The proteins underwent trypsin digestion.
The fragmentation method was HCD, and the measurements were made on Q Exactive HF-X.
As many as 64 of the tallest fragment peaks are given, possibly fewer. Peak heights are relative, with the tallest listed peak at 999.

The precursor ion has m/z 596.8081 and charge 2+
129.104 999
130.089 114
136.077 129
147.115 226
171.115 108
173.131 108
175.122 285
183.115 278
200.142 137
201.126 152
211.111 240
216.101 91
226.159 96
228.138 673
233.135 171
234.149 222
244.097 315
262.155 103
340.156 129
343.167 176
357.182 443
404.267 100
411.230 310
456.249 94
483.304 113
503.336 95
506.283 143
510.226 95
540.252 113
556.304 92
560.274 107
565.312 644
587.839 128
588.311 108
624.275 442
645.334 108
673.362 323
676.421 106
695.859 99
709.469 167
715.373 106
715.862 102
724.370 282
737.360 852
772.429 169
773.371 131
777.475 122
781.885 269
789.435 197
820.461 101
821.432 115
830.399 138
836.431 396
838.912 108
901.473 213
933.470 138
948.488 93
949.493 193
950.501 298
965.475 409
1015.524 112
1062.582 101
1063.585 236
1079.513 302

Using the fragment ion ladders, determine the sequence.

Precursor record: m/z 596.8081 | charge 2+ | neutral mass 1191.602 Da.

Beginning at water plus a proton (19.018), read the y ions from the C-terminus:
y1 147.115: +128.097 = K
y2 234.149: +87.034 = S
y4 510.226: +276.077 = a gap that could be E + M(+15.99)
y5 624.275: +114.049 = N
y6 737.360: +113.085 = L/I
y7 836.431: +99.071 = V
y8 965.475: +129.044 = E
y9 1079.513: +114.038 = N
Delta mass, final y ion to intact peptide (MH+): 113.10 = L/I

b series read N-terminus first; origin at a proton (1.007):
b2 228.138: +227.131 = a gap that could be A + R, or L/I + N, or Q + V
b3 357.182: +129.044 = E
b4 456.249: +99.067 = V

What the steps support is LNEVLN[276.077]SK; they leave the rest open. Read L as L or I.

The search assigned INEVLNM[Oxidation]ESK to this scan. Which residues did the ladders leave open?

M[Oxidation]E accounts for the 276.077 gap (calc. 276.078).
The whole peptide comes to 1191.581 Da, against 1191.602 measured.

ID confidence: firm, 99%
Peak assignments: y1+ 147.115, y2+ 234.149, y4+ 510.226, y5+ 624.275, y6+ 737.360, y7+ 836.431, y8+ 965.475, y9+ 1079.513, b2+ 228.138, b3+ 357.182, b4+ 456.249, y1-H2O+ 129.104, y1-NH3+ 130.089, y5-CH4SO+ 560.274, y6-CH4SO+ 673.362, y7-CH4SO+ 772.429, y8-CH4SO+ 901.473, y9-CH4SO+ 1015.524, b2-NH3+ 211.111, b3-NH3+ 340.156, a2+ 200.142, internal NEV 343.167